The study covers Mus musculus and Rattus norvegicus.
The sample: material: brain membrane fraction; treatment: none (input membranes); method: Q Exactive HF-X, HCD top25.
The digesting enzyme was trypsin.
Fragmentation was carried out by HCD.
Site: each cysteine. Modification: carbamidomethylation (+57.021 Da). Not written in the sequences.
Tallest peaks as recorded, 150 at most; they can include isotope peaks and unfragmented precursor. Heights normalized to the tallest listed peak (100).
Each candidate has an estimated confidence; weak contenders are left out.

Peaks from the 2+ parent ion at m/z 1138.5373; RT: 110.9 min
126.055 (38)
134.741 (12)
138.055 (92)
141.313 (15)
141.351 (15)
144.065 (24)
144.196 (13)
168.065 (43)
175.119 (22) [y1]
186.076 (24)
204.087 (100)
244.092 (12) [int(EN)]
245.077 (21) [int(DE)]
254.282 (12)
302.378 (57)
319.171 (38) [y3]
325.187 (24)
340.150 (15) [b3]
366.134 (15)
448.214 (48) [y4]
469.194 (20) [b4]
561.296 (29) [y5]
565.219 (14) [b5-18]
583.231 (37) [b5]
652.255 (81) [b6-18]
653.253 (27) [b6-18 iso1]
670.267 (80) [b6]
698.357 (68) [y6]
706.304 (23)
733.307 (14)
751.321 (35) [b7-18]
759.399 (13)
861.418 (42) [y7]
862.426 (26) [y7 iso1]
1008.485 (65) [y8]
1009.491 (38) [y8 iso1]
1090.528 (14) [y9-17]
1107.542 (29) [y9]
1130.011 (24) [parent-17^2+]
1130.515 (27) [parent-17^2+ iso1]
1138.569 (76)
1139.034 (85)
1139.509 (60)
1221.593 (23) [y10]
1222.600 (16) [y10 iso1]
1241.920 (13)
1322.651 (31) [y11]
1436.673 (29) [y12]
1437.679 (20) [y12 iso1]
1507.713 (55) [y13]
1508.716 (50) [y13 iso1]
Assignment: (-17.03)-QLDENSVANTNVFYHIEGSR (99%)
Modifications: cyclisation to pyroglutamate on the N-terminus
Monoisotopic mass: 2275.0505 Da
Precursor error: +4.2 ppm
Intensity explained: 57%
Neutral mass: 2275.060 Da
Residues the ladder does not order: Q1-D3, G18-S19